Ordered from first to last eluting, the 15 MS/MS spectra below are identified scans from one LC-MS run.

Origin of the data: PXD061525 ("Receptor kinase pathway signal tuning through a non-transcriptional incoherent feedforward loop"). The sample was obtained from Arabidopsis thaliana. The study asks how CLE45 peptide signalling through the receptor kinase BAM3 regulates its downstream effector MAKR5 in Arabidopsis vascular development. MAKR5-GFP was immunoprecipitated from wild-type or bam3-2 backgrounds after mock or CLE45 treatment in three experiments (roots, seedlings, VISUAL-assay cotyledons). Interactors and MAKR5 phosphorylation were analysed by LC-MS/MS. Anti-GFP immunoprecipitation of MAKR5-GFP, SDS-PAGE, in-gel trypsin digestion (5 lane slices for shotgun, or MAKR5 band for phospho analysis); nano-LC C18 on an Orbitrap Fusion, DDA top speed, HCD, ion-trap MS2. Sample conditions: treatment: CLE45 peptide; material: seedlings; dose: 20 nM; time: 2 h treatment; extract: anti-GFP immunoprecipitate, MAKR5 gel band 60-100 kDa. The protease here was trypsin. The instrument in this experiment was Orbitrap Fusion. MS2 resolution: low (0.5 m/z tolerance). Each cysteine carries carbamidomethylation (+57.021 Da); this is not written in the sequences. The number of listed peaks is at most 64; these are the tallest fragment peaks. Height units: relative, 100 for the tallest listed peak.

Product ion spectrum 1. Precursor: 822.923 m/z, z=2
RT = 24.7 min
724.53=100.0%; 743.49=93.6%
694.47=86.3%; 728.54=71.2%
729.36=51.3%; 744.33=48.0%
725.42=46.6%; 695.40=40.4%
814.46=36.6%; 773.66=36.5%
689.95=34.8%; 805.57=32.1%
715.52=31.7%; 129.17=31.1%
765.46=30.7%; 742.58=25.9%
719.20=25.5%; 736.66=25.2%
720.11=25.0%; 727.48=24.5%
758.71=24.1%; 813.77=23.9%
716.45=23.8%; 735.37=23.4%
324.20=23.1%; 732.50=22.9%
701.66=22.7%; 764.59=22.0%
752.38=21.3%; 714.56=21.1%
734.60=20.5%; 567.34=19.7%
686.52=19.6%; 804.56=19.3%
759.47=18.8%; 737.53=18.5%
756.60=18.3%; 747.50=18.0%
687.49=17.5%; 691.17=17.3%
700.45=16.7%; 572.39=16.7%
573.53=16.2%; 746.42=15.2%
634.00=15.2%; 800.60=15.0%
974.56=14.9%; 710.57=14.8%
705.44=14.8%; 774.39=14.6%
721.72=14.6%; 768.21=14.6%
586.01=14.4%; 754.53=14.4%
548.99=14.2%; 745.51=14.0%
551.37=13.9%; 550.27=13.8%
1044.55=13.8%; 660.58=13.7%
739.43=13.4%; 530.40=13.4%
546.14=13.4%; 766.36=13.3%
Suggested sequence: AGKEGSAILMHTSSQK
Certainty: probable
Close rivals: -
PTMs: none
Intensity explained: 7%
Peak assignments: 550.27 (y5), 1044.55 (y9), 530.40 (b6), 714.56 (b8), 129.17 (b2 or y1-H2O), 813.77 (p-H2O^2)

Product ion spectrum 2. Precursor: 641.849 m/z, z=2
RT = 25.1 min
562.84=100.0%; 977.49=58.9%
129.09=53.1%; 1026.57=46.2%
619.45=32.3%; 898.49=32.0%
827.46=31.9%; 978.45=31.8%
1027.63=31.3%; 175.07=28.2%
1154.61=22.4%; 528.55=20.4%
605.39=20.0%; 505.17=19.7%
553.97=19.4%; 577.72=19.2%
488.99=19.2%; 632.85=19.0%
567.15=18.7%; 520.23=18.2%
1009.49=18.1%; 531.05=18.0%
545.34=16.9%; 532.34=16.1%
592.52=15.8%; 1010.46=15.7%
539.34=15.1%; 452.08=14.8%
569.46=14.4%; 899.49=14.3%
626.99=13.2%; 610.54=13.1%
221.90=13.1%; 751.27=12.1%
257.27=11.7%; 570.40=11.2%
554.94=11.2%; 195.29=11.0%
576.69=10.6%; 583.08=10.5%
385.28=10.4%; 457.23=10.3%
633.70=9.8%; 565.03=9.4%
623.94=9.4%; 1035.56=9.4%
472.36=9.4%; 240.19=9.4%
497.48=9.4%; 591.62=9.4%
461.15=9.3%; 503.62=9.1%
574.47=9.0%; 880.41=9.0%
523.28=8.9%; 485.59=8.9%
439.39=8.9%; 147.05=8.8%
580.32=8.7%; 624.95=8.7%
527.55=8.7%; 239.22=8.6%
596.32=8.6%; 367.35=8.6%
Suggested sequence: KKQAFLDNYR
Certainty: confident
Close rivals: -
PTMs: none
Intensity explained: 29%
Peak assignments: 175.07 (y1), 567.15 (y4), 827.46 (y6), 898.49 (y7), 1026.57 (y8), 1154.61 (y9), 257.27 (b2), 385.28 (b3), 880.41 (y7-H2O), 1009.49 (y8-NH3), 239.22 (b2-H2O), 240.19 (b2-NH3), 367.35 (b3-H2O), 439.39 (b4-NH3), 632.85 (p-H2O^2), 899.49 (y7 13C), 1027.63 (y8 13C)

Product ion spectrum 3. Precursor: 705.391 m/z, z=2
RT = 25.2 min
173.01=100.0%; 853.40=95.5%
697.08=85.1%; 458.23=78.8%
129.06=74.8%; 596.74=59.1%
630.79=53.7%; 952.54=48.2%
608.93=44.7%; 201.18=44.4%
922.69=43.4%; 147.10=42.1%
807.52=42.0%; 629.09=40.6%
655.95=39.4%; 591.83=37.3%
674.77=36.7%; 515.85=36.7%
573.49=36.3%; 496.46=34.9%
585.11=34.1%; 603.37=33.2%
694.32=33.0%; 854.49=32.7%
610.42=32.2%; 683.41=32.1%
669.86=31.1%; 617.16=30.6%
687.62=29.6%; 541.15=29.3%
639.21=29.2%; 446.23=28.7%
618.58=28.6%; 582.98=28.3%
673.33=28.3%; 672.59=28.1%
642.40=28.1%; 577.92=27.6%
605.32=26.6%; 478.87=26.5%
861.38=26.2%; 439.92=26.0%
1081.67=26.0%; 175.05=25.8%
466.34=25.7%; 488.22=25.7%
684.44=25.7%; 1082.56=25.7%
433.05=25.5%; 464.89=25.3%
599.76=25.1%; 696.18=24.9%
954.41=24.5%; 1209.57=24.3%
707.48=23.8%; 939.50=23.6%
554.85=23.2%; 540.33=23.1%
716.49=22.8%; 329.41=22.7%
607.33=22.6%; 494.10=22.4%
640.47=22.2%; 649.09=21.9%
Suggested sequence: SLQEVHLDKNVK
Certainty: confident
Close rivals: -
PTMs: none
Intensity explained: 36%
Peak assignments: 147.10 (y1), 488.22 (y4), 603.37 (y5), 716.49 (y6), 853.40 (y7), 952.54 (y8), 1081.67 (y9), 1209.57 (y10), 605.32 (y10^2), 201.18 (b2), 458.23 (b4), 694.32 (b6), 807.52 (b7), 582.98 (b10^2), 129.06 (y1-H2O), 540.33 (b5-NH3), 173.01 (a2), 854.49 (y7 13C)

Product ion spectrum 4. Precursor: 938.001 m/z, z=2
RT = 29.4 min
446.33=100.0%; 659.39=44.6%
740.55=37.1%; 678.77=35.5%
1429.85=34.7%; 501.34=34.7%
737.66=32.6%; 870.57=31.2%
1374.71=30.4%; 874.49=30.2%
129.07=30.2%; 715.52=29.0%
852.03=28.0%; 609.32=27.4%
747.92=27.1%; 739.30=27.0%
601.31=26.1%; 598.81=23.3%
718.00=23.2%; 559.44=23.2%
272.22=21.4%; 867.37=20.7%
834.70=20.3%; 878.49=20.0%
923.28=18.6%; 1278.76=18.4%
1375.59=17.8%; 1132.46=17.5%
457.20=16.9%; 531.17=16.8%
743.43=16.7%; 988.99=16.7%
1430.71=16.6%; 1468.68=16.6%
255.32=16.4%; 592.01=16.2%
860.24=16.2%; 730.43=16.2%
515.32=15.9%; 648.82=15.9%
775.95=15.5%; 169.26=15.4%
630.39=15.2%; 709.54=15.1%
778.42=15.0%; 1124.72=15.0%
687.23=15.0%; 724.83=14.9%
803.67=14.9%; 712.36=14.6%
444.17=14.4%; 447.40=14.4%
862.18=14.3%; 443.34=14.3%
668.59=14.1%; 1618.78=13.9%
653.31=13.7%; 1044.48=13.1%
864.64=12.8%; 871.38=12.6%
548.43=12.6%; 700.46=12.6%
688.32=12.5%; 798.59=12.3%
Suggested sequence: KKEDPTSSSATLALPAMK
Certainty: probable
Close rivals: -
PTMs: none
Intensity explained: 25%
Peak assignments: 446.33 (y4), 559.44 (y5), 630.39 (y6), 743.43 (y7), 1374.71 (y14), 1618.78 (y16), 501.34 (b4), 1429.85 (b14), 715.52 (b14^2), 447.40 (y4 13C), 1375.59 (y14 13C), 1430.71 (b14 13C)

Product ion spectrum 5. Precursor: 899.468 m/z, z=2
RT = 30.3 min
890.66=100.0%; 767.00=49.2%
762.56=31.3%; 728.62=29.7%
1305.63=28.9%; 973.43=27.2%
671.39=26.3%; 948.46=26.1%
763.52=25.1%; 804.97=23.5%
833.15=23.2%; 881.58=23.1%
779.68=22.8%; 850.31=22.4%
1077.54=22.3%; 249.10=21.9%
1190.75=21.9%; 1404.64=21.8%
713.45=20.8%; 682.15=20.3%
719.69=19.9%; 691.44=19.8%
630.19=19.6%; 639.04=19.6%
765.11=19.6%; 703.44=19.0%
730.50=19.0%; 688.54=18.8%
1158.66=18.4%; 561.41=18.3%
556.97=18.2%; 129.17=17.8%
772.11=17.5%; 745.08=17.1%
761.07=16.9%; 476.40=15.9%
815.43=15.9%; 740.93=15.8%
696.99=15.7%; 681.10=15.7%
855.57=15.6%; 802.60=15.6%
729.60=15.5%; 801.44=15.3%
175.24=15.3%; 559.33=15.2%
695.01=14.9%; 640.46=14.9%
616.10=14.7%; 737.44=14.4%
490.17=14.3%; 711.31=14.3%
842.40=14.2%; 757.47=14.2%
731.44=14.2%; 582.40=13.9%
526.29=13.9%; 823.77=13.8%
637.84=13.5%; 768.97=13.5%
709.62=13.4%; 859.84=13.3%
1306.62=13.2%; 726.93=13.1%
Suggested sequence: QHKVDIESVAGTGPFGR
Certainty: confident
Close rivals: -
PTMs: none
Intensity explained: 33%
Peak assignments: 175.24 (y1), 691.44 (y7), 762.56 (y8), 948.46 (y10), 1077.54 (y11), 1190.75 (y12), 1305.63 (y13), 1404.64 (y14), 767.00 (y15^2), 850.31 (b7), 249.10 (b2-NH3), 703.44 (b6-H2O), 476.40 (y4 or b4-NH3), 890.66 (p-H2O^2), 1306.62 (y13 13C)

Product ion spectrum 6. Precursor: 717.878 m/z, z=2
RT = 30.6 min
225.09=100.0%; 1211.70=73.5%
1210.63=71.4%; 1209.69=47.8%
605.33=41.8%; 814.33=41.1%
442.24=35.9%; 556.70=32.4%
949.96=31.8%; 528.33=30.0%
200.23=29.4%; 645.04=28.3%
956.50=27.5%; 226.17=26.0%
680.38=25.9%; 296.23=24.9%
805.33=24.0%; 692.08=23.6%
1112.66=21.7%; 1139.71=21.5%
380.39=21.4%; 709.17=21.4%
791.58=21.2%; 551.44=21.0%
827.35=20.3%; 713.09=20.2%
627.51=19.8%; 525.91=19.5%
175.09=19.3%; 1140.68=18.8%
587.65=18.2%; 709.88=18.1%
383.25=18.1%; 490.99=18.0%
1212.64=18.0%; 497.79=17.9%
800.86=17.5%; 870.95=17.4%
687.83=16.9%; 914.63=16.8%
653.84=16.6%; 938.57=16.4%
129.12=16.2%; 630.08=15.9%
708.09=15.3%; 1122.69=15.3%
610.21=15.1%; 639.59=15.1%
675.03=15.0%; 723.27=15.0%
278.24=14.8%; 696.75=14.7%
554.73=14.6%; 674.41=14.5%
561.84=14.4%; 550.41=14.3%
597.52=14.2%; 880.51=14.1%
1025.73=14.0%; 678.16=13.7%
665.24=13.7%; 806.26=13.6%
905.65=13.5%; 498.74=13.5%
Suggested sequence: SHANSFVEFLRK
Certainty: confident
Close rivals: -
PTMs: none
Intensity explained: 25%
Peak assignments: 791.58 (y6), 938.57 (y7), 1025.73 (y8), 1139.71 (y9), 1210.63 (y10), 225.09 (b2), 296.23 (b3), 129.12 (y1-H2O), 1122.69 (y9-NH3), 278.24 (b3-H2O), 674.41 (y5-H2O or y11^2), 709.17 (p-H2O^2), 1140.68 (y9 13C)

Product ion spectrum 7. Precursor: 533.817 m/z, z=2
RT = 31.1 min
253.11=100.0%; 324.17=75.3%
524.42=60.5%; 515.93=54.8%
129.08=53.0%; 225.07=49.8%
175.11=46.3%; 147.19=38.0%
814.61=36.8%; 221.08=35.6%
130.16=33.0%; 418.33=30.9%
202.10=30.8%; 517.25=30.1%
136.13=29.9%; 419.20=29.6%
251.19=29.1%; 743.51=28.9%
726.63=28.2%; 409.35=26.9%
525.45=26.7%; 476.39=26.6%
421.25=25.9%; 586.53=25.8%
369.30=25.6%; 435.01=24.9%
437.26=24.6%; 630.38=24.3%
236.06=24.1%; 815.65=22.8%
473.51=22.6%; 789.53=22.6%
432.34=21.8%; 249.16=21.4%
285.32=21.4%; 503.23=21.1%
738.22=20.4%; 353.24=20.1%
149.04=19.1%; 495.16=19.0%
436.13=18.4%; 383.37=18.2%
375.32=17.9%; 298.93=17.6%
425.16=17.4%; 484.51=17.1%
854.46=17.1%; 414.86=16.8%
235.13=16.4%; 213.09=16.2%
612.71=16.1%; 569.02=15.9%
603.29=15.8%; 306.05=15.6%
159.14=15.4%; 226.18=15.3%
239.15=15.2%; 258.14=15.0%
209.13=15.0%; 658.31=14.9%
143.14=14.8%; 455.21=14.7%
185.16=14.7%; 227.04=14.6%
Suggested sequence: DHALIVSALK
Certainty: confident
Close rivals: -
PTMs: none
Intensity explained: 36%
Peak assignments: 147.19 (y1), 418.33 (y4), 517.25 (y5), 630.38 (y6), 743.51 (y7), 814.61 (y8), 476.39 (y9^2), 253.11 (b2), 324.17 (b3), 437.26 (b4), 129.08 (y1-H2O), 235.13 (b2-H2O), 789.53 (b8-H2O), 225.07 (a2), 409.35 (a4), 815.65 (y8 13C)

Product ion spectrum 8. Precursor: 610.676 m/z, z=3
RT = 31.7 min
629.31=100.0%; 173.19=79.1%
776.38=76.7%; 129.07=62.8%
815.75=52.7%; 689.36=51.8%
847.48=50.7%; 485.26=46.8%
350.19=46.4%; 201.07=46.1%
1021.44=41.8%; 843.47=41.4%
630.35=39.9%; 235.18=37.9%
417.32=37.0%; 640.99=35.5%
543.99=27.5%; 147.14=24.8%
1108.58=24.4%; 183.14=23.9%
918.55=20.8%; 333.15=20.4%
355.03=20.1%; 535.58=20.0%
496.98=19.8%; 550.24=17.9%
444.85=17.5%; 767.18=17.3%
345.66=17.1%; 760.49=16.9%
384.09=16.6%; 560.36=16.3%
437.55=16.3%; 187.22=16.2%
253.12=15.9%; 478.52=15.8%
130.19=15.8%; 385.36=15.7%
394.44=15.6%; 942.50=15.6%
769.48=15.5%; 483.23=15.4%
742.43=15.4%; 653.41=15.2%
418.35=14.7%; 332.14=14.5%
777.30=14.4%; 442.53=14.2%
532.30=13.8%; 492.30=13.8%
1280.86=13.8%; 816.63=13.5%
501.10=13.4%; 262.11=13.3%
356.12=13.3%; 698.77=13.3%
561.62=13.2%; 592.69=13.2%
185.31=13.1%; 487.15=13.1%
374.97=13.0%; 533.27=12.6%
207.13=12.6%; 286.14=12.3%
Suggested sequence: SLPHDPIKVTLPDGNVK
Certainty: confident
Close rivals: -
PTMs: none
Intensity explained: 48%
Peak assignments: 147.14 (y1), 417.32 (y4), 532.30 (y5), 629.31 (y6), 742.43 (y7), 843.47 (y8), 942.50 (y9), 1280.86 (y12), 640.99 (y12^2), 767.18 (y14^2), 815.75 (y15^2), 543.99 (y15^3), 201.07 (b2), 550.24 (b5), 760.49 (b7), 444.85 (b8^2), 129.07 (y1-H2O), 183.14 (b2-H2O), 173.19 (a2), 485.26 (b9-H2O^2 or b14-H2O^3), 592.69 (y11^2 or b11-H2O^2), 418.35 (y4 13C), 630.35 (y6 13C)

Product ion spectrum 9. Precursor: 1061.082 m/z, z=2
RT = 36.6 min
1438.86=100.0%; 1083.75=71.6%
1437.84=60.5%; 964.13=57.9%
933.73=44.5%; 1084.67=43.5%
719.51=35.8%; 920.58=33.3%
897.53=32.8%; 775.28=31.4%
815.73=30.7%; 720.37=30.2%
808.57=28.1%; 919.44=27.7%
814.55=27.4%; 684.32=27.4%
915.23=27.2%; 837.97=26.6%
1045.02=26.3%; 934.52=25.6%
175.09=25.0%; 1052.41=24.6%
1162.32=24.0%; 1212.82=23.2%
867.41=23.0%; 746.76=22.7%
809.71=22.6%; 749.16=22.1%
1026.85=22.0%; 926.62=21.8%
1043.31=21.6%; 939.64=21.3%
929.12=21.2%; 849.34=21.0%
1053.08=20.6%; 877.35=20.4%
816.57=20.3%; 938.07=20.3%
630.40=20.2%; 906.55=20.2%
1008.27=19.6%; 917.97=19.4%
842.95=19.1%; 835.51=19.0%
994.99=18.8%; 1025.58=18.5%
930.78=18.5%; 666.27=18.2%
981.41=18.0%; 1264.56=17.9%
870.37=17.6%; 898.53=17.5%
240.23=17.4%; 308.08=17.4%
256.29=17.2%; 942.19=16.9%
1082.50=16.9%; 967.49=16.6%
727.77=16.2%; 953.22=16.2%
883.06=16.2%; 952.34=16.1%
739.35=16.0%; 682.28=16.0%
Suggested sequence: ALALGEEPEKGPDVTQVLVR
Certainty: probable
Close rivals: -
PTMs: none
Intensity explained: 26%
Peak assignments: 175.09 (y1), 814.55 (y7), 1026.85 (y9), 1083.75 (y10), 1437.84 (y13), 719.51 (y13^2), 933.73 (y17^2), 1025.58 (y19^2), 256.29 (b3), 684.32 (b7), 666.27 (b7-H2O), 1052.41 (p-H2O^2), 1084.67 (y10 13C)

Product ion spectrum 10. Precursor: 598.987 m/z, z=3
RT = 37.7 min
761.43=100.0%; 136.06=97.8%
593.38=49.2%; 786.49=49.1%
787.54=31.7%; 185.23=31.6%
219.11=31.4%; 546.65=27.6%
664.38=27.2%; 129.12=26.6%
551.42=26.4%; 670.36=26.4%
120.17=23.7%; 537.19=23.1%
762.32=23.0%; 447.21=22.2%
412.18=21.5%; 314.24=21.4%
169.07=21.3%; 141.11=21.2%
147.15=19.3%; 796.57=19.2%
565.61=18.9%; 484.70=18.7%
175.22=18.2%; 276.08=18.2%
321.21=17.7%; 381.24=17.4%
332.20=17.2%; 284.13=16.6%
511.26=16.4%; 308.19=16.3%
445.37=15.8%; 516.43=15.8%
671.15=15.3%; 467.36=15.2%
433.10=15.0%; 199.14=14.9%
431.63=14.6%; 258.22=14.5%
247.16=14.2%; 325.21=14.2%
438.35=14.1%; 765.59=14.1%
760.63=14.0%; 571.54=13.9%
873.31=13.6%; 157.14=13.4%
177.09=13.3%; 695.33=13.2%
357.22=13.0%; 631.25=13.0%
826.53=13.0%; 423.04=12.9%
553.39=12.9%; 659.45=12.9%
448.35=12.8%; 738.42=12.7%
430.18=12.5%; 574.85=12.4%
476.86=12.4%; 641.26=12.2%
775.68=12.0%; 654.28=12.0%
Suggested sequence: QTLLFSATM[Oxidation]PWKVEK
Certainty: confident
Close rivals: -
PTMs: oxidation on M9
Intensity explained: 36%
Peak assignments: 147.15 (y1), 276.08 (y2), 786.49 (y6), 467.36 (y7^2), 553.39 (y9^2), 670.36 (y11^2), 761.43 (b7), 381.24 (b7^2), 760.63 (b13^2), 129.12 (y1-H2O), 258.22 (y2-H2O), 357.22 (y3-H2O), 325.21 (b3-H2O), 438.35 (b4-H2O), 593.38 (p-H2O^3), 120.17 (imm. F), 762.32 (b7 13C), 787.54 (y6 13C)

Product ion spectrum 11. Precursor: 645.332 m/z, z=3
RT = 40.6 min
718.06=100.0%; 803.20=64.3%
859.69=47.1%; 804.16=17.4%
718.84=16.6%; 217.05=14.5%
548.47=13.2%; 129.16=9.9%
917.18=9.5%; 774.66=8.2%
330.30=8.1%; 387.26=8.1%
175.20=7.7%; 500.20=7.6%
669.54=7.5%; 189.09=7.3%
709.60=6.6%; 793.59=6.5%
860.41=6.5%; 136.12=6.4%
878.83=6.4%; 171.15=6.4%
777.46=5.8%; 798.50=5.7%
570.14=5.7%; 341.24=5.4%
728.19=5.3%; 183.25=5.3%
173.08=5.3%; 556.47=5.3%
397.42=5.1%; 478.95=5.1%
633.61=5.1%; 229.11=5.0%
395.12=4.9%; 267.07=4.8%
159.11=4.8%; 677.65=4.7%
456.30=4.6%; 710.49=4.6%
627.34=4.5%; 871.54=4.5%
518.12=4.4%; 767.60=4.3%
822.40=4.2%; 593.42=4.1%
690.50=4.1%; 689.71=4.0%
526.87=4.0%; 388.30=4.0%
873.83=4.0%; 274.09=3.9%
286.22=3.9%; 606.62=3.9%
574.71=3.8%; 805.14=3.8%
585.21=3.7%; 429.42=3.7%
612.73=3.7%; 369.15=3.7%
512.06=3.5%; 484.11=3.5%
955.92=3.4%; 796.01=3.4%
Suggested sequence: TDLGLPLEFRDTICQR
Certainty: confident
Close rivals: -
PTMs: only the fixed ones
Intensity explained: 52%
Peak assignments: 175.20 (y1), 548.47 (y8^2), 669.54 (y10^2), 718.06 (y11^2), 774.66 (y12^2), 803.20 (y13^2), 859.69 (y14^2), 917.18 (y15^2), 217.05 (b2), 330.30 (b3), 387.26 (b4), 500.20 (b5)

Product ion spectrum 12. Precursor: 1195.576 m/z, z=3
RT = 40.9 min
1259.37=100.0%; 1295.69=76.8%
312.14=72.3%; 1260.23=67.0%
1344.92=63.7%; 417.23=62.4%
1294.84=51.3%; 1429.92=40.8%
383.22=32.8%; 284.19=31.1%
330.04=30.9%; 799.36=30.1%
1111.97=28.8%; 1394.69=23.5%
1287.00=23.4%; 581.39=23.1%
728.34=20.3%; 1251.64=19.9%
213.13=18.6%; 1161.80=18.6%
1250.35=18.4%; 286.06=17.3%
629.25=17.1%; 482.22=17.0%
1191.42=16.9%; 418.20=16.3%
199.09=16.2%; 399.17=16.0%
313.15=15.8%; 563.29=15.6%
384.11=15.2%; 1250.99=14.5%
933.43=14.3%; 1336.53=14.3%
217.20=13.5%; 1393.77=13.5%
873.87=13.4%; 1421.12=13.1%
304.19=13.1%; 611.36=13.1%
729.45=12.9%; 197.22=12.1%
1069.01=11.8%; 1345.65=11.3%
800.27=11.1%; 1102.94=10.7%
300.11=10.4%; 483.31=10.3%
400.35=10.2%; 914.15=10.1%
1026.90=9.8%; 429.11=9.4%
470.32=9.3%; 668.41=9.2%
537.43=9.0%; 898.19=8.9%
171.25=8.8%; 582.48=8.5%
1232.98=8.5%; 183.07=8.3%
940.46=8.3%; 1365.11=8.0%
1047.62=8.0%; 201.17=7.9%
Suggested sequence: [Acetyl]-ASESPDVAVVAPVVENGGAESSNGKEEQLESELSK
Certainty: probable
Close rivals: -
PTMs: acetylation on the N-terminus
Intensity explained: 38%
Peak assignments: 563.29 (y5), 1111.97 (y21^2), 1259.37 (y24^2), 1294.84 (y25^2), 1393.77 (y27^2), 201.17 (b2), 330.04 (b3), 417.23 (b4), 629.25 (b6), 728.34 (b7), 799.36 (b8), 183.07 (b2-H2O), 312.14 (b3-H2O), 399.17 (b4-H2O), 1345.65 (b14-H2O), 933.43 (y8 or y17^2), 418.20 (b4 13C), 800.27 (b8 13C)

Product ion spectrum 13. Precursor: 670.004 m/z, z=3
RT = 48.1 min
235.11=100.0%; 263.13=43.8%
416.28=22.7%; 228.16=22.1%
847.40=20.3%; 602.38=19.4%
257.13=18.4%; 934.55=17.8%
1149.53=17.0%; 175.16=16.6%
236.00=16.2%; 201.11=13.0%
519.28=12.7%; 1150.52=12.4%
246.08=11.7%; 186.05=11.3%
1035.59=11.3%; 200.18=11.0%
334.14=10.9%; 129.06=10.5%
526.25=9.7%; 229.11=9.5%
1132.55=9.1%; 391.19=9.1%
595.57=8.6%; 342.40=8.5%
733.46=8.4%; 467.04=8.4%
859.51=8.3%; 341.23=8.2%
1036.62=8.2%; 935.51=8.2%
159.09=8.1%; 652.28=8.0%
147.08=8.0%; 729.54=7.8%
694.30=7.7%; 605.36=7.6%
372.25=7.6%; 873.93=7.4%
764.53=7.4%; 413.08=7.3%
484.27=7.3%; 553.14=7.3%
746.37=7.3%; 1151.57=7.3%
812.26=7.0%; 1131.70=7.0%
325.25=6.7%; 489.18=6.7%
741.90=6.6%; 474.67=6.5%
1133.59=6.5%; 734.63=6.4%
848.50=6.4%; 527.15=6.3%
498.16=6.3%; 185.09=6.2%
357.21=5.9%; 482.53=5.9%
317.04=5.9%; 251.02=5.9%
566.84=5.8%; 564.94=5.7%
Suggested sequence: DFAGQINLNTSNMWGIVK
Certainty: confident
Close rivals: -
PTMs: none
Intensity explained: 58%
Peak assignments: 147.08 (y1), 416.28 (y4), 602.38 (y5), 733.46 (y6), 847.40 (y7), 934.55 (y8), 1035.59 (y9), 1149.53 (y10), 263.13 (b2), 334.14 (b3), 391.19 (b4), 519.28 (b5), 746.37 (b7), 859.51 (b8), 129.06 (y1-H2O), 228.16 (y2-H2O), 341.23 (y3-H2O), 1132.55 (y10-NH3), 235.11 (a2), 246.08 (y2 or b2-NH3), 159.09 (imm. W), 848.50 (y7 13C), 935.51 (y8 13C), 1036.62 (y9 13C), 1133.59 (y10-NH3 13C), 1150.52 (y10 13C)

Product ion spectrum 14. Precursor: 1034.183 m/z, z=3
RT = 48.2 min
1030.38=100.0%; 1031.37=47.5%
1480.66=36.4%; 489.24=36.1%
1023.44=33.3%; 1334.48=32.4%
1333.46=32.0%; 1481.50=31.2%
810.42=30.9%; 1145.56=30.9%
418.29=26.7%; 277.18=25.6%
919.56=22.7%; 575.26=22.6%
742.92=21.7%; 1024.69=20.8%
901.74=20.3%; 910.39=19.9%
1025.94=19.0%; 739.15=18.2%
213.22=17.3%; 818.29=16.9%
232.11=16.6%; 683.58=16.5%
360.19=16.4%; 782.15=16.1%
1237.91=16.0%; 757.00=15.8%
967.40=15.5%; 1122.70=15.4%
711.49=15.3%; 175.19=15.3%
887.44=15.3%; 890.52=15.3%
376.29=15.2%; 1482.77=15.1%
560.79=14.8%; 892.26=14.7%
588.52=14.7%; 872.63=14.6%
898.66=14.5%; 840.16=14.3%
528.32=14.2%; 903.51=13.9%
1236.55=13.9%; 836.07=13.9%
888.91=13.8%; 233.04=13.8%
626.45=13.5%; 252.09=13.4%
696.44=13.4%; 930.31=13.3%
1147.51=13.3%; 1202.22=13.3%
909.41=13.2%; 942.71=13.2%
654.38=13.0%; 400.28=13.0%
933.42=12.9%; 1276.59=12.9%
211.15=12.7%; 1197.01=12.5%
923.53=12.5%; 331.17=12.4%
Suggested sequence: QVDQPGMIGQVGNILGEQNVNVNFMSVGR
Certainty: probable
Close rivals: -
PTMs: none
Intensity explained: 31%
Peak assignments: 175.19 (y1), 232.11 (y2), 331.17 (y3), 418.29 (y4), 696.44 (y6), 810.42 (y7), 909.41 (y8), 1023.44 (y9), 1122.70 (y10), 1236.55 (y11), 888.91 (y16^2), 933.42 (b18^2), 1276.59 (b24^2), 400.28 (y4-H2O), 211.15 (b2-NH3), 1030.38 (b20-H2O^2), 1333.46 (b25-H2O^2)

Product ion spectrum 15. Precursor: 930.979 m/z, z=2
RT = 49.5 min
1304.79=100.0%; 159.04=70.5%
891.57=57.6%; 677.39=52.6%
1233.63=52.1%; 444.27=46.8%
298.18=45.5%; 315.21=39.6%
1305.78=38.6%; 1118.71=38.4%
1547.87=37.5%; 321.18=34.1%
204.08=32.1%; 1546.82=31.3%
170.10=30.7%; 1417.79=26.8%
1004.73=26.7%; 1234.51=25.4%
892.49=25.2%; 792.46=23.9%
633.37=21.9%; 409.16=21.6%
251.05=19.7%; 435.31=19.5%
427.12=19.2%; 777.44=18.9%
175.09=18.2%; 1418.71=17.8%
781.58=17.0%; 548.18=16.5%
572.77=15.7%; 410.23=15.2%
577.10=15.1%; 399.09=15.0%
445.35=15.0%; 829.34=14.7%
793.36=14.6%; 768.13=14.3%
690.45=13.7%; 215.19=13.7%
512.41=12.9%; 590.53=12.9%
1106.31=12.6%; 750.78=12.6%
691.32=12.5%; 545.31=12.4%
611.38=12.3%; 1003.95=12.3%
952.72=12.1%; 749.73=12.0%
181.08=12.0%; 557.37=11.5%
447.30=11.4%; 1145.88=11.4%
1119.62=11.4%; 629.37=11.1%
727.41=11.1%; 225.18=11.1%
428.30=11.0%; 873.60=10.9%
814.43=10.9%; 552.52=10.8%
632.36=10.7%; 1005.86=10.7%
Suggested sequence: WQEIADNLVDELFLR
Certainty: confident
Close rivals: -
PTMs: none
Intensity explained: 56%
Peak assignments: 175.09 (y1), 435.31 (y3), 677.39 (y5), 792.46 (y6), 891.57 (y7), 1004.73 (y8), 1118.71 (y9), 1233.63 (y10), 1304.79 (y11), 1417.79 (y12), 1546.82 (y13), 315.21 (b2), 444.27 (b3), 557.37 (b4), 298.18 (b2-NH3), 427.12 (b3-NH3), 611.38 (b5-NH3), 445.35 (b3 13C), 793.36 (y6 13C), 892.49 (y7 13C), 1005.86 (y8 13C), 1119.62 (y9 13C), 1234.51 (y10 13C), 1305.78 (y11 13C), 1418.71 (y12 13C), 1547.87 (y13 13C)